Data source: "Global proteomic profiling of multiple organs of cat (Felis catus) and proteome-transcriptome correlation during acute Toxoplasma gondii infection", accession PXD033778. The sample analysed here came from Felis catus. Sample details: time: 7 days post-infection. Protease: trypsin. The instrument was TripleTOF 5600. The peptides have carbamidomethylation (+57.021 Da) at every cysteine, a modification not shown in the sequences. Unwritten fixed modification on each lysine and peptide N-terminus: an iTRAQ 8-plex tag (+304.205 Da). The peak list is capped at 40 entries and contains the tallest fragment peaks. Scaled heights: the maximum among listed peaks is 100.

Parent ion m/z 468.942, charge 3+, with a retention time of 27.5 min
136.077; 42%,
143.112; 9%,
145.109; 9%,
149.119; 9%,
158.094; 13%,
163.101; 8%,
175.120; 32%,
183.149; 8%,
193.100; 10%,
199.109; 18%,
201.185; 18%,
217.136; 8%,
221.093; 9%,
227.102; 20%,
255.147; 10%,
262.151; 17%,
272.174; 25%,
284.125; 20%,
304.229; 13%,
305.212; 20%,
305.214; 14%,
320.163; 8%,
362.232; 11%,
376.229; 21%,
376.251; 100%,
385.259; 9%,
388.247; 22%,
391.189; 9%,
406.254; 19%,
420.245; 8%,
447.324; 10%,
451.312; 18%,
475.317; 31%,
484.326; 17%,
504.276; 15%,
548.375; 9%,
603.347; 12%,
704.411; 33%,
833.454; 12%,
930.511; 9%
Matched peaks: immonium Y at 136.077; y_1-NH3 at 158.094; y_1 at 175.120; int PE-CO at 199.109; int GY at 221.093; int PE at 227.102; y_2-NH3 at 255.147; y_2 at 272.174; int PEG at 284.125; tag ion at 305.214; int GYV at 320.163; b_1 at 376.251; y_3 at 385.259; a_2 at 447.324; b_2 at 475.317; y_4 at 484.326; y_6 at 704.411; y_7 at 833.454; y_8 at 930.511
Proposed sequence: AVPEGYVIPR - 99%
PTMs: only the fixed ones; Formula: C58[13C]7H105N16[15N]O17; Backbone bonds with an ion: 8 of 9; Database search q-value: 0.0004; Source protein: Nicotinamide phosphoribosyltransferase (NAMPT, A0ABI7XB65); Residues: 143-152; Residues the ladder does not order: G5-Y6